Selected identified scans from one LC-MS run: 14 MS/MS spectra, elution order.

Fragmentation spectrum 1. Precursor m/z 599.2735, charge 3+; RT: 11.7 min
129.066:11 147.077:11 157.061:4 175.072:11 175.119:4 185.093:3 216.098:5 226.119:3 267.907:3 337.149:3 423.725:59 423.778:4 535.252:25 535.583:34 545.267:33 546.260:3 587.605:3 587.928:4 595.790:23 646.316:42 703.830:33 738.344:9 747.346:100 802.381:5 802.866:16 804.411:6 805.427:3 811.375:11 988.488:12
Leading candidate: SSQSDTTGADERPTTSR
Confidence in the match: confident, 99%
Theoretical neutral mass: 1794.7980 Da | Bonds covered: 8 of 16 | Protein match: AN1-type domain-containing protein (NEZAVI_LOCUS4674, A0A9P0ECB8) | Species: Nezara viridula
Ion assignments: 129.066 GA internal; 147.077 a2; 157.061 b2-H2O; 175.072 b2; 175.119 y1; 216.098 SQ internal; 423.725 y7++; 545.267 y10++; 595.790 y11++; 646.316 y12++; 703.830 y13++; 738.344 y14-H2O++; 747.346 y14++; 802.866 y15-NH3++; 811.375 y15++

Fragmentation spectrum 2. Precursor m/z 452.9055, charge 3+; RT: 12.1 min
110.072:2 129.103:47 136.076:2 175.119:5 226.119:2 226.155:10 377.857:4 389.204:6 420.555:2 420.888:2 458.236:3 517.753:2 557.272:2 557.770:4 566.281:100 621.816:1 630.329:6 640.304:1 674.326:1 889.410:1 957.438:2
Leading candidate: PKPQEYRPGER
Confidence in the match: probable, 90%
Theoretical neutral mass: 1355.6946 Da | Bonds covered: 6 of 10
Ion assignments: 136.076 imm. Y; 175.119 y1; 226.119 PQ internal; 226.155 b2; 377.857 y9+++; 389.204 y6++; 420.555 y10+++; 420.888 y10+++ iso1; 458.236 y4; 517.753 y8++; 557.272 y9-H2O++; 557.770 y9-NH3++; 566.281 y9++; 621.816 y10-NH3++; 630.329 y10++; 674.326 PQEYR internal; 889.410 y7-NH3

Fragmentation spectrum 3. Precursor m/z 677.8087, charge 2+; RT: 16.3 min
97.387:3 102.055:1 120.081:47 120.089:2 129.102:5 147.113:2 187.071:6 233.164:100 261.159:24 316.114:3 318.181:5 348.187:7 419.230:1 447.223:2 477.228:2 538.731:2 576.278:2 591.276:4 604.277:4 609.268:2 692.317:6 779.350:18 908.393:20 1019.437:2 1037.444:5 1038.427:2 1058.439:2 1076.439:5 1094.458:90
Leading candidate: FIGEESTNESNK
Confidence in the match: confident, 99%
Theoretical neutral mass: 1353.6048 Da | Bonds covered: 11 of 11 | Protein match: Inositol-1-monophosphatase (NEZAVI_LOCUS1607, A0A9P0EAL7) | Species: Nezara viridula
Ion assignments: 102.055 imm. E; 120.081 imm. F; 129.102 y1-H2O; 147.113 y1; 187.071 GE internal; 233.164 a2; 261.159 b2; 316.114 GEE internal; 318.181 b3; 348.187 y3; 419.230 a4; 447.223 b4; 477.228 y4; 538.731 y10-H2O++; 591.276 y5; 604.277 y11++; 692.317 y6; 779.350 y7; 908.393 y8; 1019.437 y9-H2O; 1037.444 y9; 1076.439 b10-H2O; 1094.458 b10

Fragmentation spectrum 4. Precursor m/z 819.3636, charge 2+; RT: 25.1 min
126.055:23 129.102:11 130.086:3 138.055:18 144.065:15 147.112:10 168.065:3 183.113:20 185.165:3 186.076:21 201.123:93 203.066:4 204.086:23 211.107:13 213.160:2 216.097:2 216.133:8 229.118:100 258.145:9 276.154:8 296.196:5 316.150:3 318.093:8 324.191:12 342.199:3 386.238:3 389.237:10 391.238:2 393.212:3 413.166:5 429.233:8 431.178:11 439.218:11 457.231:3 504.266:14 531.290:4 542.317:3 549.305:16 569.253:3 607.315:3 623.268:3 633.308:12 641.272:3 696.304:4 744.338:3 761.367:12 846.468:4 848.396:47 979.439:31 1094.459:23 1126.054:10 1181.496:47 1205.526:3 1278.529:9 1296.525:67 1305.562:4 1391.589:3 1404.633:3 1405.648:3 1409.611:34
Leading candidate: EVIDSDMSQEDLEK
Confidence in the match: confident, 99%
Theoretical neutral mass: 1636.7138 Da | Bonds covered: 12 of 13 | Protein match: FAS1 domain-containing protein (NEZAVI_LOCUS4502, A0A9P0E940) | Species: Nezara viridula
Ion assignments: 129.102 y1-H2O; 130.086 y1-NH3; 147.112 y1; 185.165 VI-CO internal; 201.123 a2; 203.066 DS internal; 211.107 b2-H2O; 213.160 VI internal; 216.097 SQ internal; 229.118 b2; 258.145 y2-H2O; 276.154 y2; 316.150 IDS internal; 318.093 DSD internal; 324.191 b3-H2O; 342.199 b3; 389.237 y3; 429.233 a4; 431.178 IDSD internal; 439.218 b4-H2O; 457.231 b4; 504.266 y4; 633.308 y5; 641.272 b6-H2O; 696.304 y12-H2O++; 744.338 y6-NH3; 761.367 y6; 848.396 y7; 979.439 y8; 1094.459 y9; 1181.496 y10; 1296.525 y11; 1391.589 y12-H2O; 1409.611 y12

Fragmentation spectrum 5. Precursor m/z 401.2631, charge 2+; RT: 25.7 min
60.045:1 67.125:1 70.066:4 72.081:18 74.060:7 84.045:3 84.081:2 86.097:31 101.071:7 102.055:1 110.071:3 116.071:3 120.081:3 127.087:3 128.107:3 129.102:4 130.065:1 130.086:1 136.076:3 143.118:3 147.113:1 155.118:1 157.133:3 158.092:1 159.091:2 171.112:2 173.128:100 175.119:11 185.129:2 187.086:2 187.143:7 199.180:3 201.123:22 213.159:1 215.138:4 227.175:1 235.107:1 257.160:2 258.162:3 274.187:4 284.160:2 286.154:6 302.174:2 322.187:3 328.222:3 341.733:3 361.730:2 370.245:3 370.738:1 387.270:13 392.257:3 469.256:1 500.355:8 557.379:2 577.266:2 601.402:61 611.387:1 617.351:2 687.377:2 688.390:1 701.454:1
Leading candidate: TVTILVR
Confidence in the match: probable, 95%
Theoretical neutral mass: 800.5120 Da | Bonds covered: 5 of 6 | Protein match: T-complex protein 1 subunit delta (NEZAVI_LOCUS12387, A0A9P0MSY5) | Species: Nezara viridula
Ion assignments: 72.081 imm. V; 74.060 a1; 86.097 imm. L/I; 158.092 y1-NH3; 173.128 a2; 175.119 y1; 187.143 TI-CO internal; 199.180 IL-CO internal; 201.123 b2; 213.159 LV internal; 215.138 TI internal; 227.175 IL internal; 257.160 y2-NH3; 274.187 y2; 284.160 b3-H2O; 302.174 b3; 328.222 TIL internal; 341.733 y6-H2O++; 370.245 y3-NH3; 387.270 y3; 392.257 parent-H2O++; 500.355 y4; 601.402 y5

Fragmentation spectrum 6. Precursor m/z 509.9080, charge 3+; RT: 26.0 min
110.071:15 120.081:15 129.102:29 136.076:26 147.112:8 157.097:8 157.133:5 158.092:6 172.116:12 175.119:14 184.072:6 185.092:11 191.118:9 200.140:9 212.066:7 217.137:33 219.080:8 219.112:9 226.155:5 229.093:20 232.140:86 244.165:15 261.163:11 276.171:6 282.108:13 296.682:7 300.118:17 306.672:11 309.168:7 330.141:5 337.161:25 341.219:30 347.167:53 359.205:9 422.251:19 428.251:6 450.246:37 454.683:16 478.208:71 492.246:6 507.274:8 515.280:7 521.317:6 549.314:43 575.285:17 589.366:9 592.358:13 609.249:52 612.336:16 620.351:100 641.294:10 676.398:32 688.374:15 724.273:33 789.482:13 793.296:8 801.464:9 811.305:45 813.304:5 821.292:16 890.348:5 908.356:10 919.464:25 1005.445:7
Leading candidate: AGAHIVAPSDMMDGR
Confidence in the match: confident, 99%
Theoretical neutral mass: 1526.6970 Da | Bonds covered: 11 of 14 | Protein match: Delta-aminolevulinic acid dehydratase (NEZAVI_LOCUS11759, A0A9P0MTT7) | Species: Nezara viridula
Ion assignments: 110.071 imm. H; 157.097 PS-CO internal; 158.092 y1-NH3; 175.119 y1; 185.092 PS internal; 232.140 y2; 282.108 PSD-H2O internal; 300.118 PSD internal; 309.168 a4; 330.141 y3-NH3; 337.161 b4; 347.167 y3; 359.205 b8++; 422.251 a5; 450.246 b5; 454.683 y8++; 478.208 y4; 521.317 a6; 549.314 b6; 592.358 a7; 609.249 y5; 620.351 b7; 724.273 y6; 793.296 y7-H2O; 811.305 y7; 890.348 y8-H2O; 908.356 y8; 919.464 b10
Probably mixed in: MIFKDDYPSSPPK (3+, m/z 508.92): 147.112 y1; 244.165 y2; 341.219 y3; 428.251 y4; 515.280 y5; 612.336 y6; 1005.445 y9

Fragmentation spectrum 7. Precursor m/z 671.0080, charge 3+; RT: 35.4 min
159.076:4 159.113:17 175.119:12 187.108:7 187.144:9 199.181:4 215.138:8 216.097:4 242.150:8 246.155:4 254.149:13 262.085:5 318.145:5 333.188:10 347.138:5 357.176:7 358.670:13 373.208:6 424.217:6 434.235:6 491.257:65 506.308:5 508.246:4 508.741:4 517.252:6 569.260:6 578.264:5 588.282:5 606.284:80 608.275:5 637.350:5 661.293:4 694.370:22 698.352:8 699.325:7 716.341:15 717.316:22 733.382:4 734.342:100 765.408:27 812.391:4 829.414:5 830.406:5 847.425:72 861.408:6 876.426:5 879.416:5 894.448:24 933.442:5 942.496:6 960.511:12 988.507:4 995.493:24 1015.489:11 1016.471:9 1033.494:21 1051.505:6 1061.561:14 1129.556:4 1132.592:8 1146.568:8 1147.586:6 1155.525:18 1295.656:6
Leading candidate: GTLTNTQYATILQDGTSAR
Confidence in the match: confident, 99%
Theoretical neutral mass: 2010.0018 Da | Bonds covered: 14 of 18 | Protein match: GH26 domain-containing protein (NEZAVI_LOCUS687, A0A9P0E6F0) | Species: Nezara viridula
Ion assignments: 159.076 b2; 175.119 y1; 187.144 TL-CO internal; 215.138 TL internal; 216.097 TN internal; 242.150 LQ internal; 246.155 y2; 254.149 b3-H2O; 333.188 y3; 357.176 LQD internal; 358.670 y7-H2O++; 373.208 b4; 424.217 y8++; 434.235 y4; 491.257 y5; 606.284 y6; 698.352 b7-H2O; 699.325 b7-NH3; 717.316 y7-NH3; 734.342 y7; 829.414 y8-H2O; 830.406 y8-NH3; 847.425 y8; 861.408 b8-H2O; 879.416 b8; 942.496 y9-H2O; 960.511 y9; 1033.494 b10-H2O; 1051.505 b10; 1061.561 y10; 1132.592 y11; 1146.568 b11-H2O; 1295.656 y12

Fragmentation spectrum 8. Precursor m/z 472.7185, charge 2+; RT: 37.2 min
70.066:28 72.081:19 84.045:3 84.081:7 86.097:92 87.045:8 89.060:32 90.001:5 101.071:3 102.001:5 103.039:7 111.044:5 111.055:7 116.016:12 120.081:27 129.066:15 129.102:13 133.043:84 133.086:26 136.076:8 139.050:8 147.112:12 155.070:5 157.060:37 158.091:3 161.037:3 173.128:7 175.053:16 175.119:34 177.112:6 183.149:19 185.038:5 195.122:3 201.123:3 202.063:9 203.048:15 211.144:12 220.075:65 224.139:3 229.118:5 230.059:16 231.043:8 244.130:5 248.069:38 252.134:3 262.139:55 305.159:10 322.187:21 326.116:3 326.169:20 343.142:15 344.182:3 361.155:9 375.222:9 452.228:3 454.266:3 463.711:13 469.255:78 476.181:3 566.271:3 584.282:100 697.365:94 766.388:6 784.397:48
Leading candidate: C(+57.02)SLDFFR
Confidence in the match: confident, 99%
Theoretical neutral mass: 943.4222 Da | Bonds covered: 6 of 6 | Protein match: NADH dehydrogenase [ubiquinone] 1 alpha subcomplex subunit 8 (NEZAVI_LOCUS10602, A0A9P0HGL6) | Species: Nezara viridula
Ion assignments: 86.097 imm. L/I; 120.081 imm. F; 133.043 a1; 158.091 y1-NH3; 173.128 SL-CO internal; 175.119 y1; 201.123 SL internal; 220.075 a2; 229.118 LD internal; 230.059 b2-H2O; 248.069 b2; 305.159 y2-NH3; 322.187 y2; 343.142 b3-H2O; 361.155 b3; 452.228 y3-NH3; 463.711 parent-H2O++; 469.255 y3; 476.181 b4; 566.271 y4-H2O; 584.282 y4; 697.365 y5; 766.388 y6-H2O; 784.397 y6

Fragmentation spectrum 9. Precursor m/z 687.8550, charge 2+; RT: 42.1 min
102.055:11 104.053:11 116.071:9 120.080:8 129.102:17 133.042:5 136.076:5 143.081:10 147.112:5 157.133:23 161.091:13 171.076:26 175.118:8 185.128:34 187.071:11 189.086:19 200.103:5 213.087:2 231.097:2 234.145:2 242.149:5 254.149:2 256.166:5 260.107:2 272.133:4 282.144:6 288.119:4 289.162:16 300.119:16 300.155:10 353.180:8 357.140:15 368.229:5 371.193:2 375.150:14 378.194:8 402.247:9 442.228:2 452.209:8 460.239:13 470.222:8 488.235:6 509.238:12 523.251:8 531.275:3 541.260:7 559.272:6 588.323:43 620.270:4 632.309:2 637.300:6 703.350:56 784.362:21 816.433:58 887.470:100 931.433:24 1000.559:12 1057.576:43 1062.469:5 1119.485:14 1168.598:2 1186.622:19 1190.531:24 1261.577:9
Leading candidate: STEGLAIDWINR
Confidence in the match: confident, 99%
Theoretical neutral mass: 1373.6939 Da | Bonds covered: 10 of 11 | Protein match: Nidogen (NEZAVI_LOCUS6249, A0A9P0H642) | Species: Nezara viridula
Ion assignments: 102.055 imm. E; 161.091 a2; 171.076 b2-H2O; 175.118 y1; 187.071 EG internal; 189.086 b2; 213.087 TE-H2O internal; 231.097 TE internal; 242.149 GLA internal; 272.133 y2-NH3; 282.144 EGL-H2O internal; 288.119 TEG internal; 289.162 y2; 300.119 b3-H2O; 300.155 EGL internal; 357.140 b4-H2O; 371.193 EGLA internal; 375.150 b4; 402.247 y3; 460.239 a5; 470.222 b5-H2O; 488.235 b5; 531.275 a6; 541.260 b6-H2O; 559.272 b6; 588.323 y4; 703.350 y5; 816.433 y6; 887.470 y7; 1000.559 y8; 1057.576 y9; 1168.598 y10-H2O; 1186.622 y10
Probably mixed in: IAAGMFFQMGSSK (2+, m/z 687.83): 147.112 y1; 185.128 b2; 234.145 y2; 256.166 b3; 378.194 y4; 509.238 y5; 637.300 y6; 784.362 y7; 931.433 y8; 1062.469 y9; 1190.531 y11

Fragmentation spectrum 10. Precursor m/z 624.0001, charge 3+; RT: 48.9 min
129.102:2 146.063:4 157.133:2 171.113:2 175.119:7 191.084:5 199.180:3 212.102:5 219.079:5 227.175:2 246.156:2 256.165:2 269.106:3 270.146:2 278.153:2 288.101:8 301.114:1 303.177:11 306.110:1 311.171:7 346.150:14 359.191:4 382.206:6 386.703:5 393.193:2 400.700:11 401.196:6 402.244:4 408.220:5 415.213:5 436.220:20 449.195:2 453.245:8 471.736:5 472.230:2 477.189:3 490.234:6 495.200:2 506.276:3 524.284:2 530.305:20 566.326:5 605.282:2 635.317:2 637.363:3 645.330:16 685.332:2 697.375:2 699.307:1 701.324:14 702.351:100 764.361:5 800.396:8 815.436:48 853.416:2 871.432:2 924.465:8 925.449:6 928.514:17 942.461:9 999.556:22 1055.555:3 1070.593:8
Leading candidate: MSSIAPNVAALIGDQVGAR
Confidence in the match: confident, 99%
Theoretical neutral mass: 1868.9778 Da | Bonds covered: 15 of 18 | Protein match: Nucleolar protein 56 (NEZAVI_LOCUS13215, A0A9P0HMM5) | Species: Nezara viridula
Ion assignments: 171.113 VA internal; 175.119 y1; 191.084 a2; 199.180 LI-CO internal; 212.102 PN internal; 219.079 b2; 227.175 LI internal; 246.156 y2; 256.165 AAL internal; 288.101 b3-H2O; 301.114 GDQ internal; 303.177 y3; 306.110 b3; 311.171 PNV internal; 359.191 SSIA internal; 382.206 APNV internal; 402.244 y4; 408.220 y8++; 453.245 PNVAA internal; 490.234 b5; 530.305 y5; 566.326 PNVAAL internal; 645.330 y6; 685.332 y7-NH3; 701.324 b7; 702.351 y7; 800.396 b8; 815.436 y8; 853.416 b9-H2O; 871.432 b9; 924.465 b10-H2O; 925.449 b10-NH3; 928.514 y9; 942.461 b10; 999.556 y10; 1055.555 b11; 1070.593 y11

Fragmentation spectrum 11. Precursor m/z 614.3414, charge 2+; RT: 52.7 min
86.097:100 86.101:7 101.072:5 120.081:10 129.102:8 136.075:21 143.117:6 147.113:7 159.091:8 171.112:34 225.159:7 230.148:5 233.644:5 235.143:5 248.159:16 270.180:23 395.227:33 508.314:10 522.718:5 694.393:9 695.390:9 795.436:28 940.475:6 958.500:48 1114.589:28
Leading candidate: LGVYTWLFTK
Confidence in the match: confident, 99%
Theoretical neutral mass: 1226.6699 Da | Bonds covered: 9 of 9 | Protein match: Mitochondrial 2-oxoglutarate/malate carrier protein (NEZAVI_LOCUS15292, A0A9P0HTZ0) | Species: Nezara viridula
Ion assignments: 86.097 imm. L/I; 120.081 imm. F; 129.102 y1-H2O; 136.075 imm. Y; 143.117 a2; 147.113 y1; 159.091 imm. W; 171.112 b2; 230.148 y2-H2O; 248.159 y2; 270.180 b3; 395.227 y3; 508.314 y4; 694.393 y5; 795.436 y6; 958.500 y7; 1114.589 y9

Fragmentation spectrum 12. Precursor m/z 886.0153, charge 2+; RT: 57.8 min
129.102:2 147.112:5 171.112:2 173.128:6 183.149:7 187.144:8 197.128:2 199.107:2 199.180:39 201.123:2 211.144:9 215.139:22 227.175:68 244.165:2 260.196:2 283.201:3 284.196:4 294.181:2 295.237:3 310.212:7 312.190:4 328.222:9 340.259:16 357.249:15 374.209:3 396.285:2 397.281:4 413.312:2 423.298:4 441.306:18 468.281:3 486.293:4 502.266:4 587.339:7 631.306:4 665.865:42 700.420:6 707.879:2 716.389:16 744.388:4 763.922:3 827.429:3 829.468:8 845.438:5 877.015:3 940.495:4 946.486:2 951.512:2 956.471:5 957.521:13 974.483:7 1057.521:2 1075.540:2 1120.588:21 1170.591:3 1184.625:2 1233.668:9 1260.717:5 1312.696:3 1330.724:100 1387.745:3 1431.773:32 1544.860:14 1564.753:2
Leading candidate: LLITPLYQELTEPLK
Confidence in the match: confident, 99%
Theoretical neutral mass: 1770.0179 Da | Bonds covered: 13 of 14 | Protein match: NAD-dependent epimerase/dehydratase domain-containing protein (NEZAVI_LOCUS9128, A0A9P0HDH9) | Species: Nezara viridula
Ion assignments: 129.102 y1-H2O; 147.112 y1; 171.112 TP-CO internal; 183.149 PL-CO internal; 187.144 IT-CO internal; 197.128 IT-H2O internal; 199.107 TP internal; 199.180 a2; 211.144 PL internal; 215.139 IT internal; 227.175 b2; 260.196 y2; 294.181 ITP-H2O internal; 310.212 LIT-H2O internal; 312.190 ITP internal; 328.222 LIT internal; 340.259 b3; 357.249 y3; 374.209 PLY internal; 413.312 a4; 423.298 b4-H2O; 441.306 b4; 468.281 y4-H2O; 486.293 y4; 502.266 PLYQ internal; 587.339 y5; 631.306 PLYQE internal; 665.865 y11++; 700.420 y6; 707.879 y12-NH3++; 716.389 y12++; 744.388 PLYQEL internal; 763.922 y13-H2O++; 829.468 y7; 877.015 parent-H2O++; 940.495 y8-NH3; 957.521 y8; 1120.588 y9; 1233.668 y10; 1330.724 y11; 1431.773 y12; 1544.860 y13

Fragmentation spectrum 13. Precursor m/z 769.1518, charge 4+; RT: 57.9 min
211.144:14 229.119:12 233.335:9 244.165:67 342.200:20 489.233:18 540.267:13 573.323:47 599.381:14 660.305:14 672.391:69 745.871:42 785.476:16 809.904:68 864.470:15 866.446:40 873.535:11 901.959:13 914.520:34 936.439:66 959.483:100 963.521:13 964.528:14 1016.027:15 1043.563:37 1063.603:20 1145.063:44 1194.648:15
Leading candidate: KMEGDVPAIANHVQQIADIEEIVTDIPK
Confidence in the match: probable, 90%
Theoretical neutral mass: 3072.5802 Da | Bonds covered: 12 of 27 | Protein match: Glutamate synthase [NADH] (NEZAVI_LOCUS211, A0A9P0E2J6) | Species: Nezara viridula
Ion assignments: 211.144 IP internal; 229.119 DI internal; 244.165 y2; 342.200 EIV internal; 540.267 b15+++; 573.323 y5; 660.305 b6; 672.391 y6; 745.871 b14++; 785.476 y7; 809.904 b15++; 866.446 b16++; 901.959 b17++; 914.520 y8; 959.483 b18++; 1016.027 b19++; 1043.563 y9; 1145.063 b21++

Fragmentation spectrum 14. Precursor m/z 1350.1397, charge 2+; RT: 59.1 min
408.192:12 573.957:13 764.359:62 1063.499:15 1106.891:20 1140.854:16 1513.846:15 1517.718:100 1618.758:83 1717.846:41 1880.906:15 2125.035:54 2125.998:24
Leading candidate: NTIDMPFYVTPDQTVNVPMMVMR
Confidence in the match: probable, 90%
Theoretical neutral mass: 2698.2627 Da | Bonds covered: 6 of 22 | Protein match: Serpin domain-containing protein (NEZAVI_LOCUS7016, A0A9P0H7T5) | Species: Nezara viridula
Ion assignments: 408.192 PFY internal; 764.359 y6; 1063.499 b9-H2O; 1517.718 y13; 1618.758 y14; 1717.846 y15; 1880.906 y16; 2125.035 y18

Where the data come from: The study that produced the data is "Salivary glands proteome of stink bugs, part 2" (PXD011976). Sample: Nezara viridula. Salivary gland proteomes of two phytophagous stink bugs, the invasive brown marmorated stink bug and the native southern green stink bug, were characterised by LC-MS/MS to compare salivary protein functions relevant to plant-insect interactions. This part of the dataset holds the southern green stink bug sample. Recorded for this sample: material: salivary glands; sex and stage: mature female; extract: soluble protein extract, trypsin digest. Digestion of the proteins employed trypsin. The instrument in this experiment was Q Exactive Plus.